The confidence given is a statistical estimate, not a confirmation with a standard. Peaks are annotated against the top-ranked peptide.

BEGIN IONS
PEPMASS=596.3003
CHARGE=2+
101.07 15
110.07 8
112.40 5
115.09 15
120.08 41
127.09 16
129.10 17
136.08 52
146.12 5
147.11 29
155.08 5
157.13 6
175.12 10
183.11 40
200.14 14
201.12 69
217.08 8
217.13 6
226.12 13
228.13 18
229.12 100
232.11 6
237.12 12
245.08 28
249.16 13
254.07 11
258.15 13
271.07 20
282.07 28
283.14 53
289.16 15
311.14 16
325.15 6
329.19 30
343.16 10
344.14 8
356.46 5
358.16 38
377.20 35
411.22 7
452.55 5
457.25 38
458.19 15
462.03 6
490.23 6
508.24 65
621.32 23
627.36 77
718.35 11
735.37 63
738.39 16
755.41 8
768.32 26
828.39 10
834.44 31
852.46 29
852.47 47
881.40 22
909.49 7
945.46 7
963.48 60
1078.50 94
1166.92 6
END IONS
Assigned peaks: 129.10 -> y1-18 | 147.11 -> y1 | 200.14 -> int(NI-28) | 201.12 -> a2 | 217.08 -> int(DE-28) | 228.13 -> int(NI) | 229.12 -> b2 | 245.08 -> int(DE) | 258.15 -> y2-18 | 325.15 -> int(EVN-18) | 343.16 -> int(EVN) | 344.14 -> int(DEV) | 358.16 -> b3 | 377.20 -> y3 | 458.19 -> int(DEVN) | 490.23 -> y4-18 | 508.24 -> y4 | 621.32 -> y5 | 735.37 -> y6 | 834.44 -> y7 | 945.46 -> y8-18 | 963.48 -> y8 | 1078.50 -> y9
Interpretation: IDEVNIMTEK (secure, 99%)
Modifications: none; Explained intensity: 50%; Protein match: Heterogeneous nuclear ribonucleoprotein A1a isoform X1 (hnrnpa1a, A0A8M9QHJ0); Position in protein: 155-164; Species: Danio rerio; Order taken from the database: T8-E9

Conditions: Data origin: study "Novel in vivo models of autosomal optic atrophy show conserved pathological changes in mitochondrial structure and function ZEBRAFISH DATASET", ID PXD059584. The material is from Danio rerio. Conditions of this sample: material: larval heads. The proteins underwent trypsin digestion. Note that the instrument was Q Exactive. Multiply charged fragments may be listed at their singly charged m/z, since the data were charge-deconvoluted.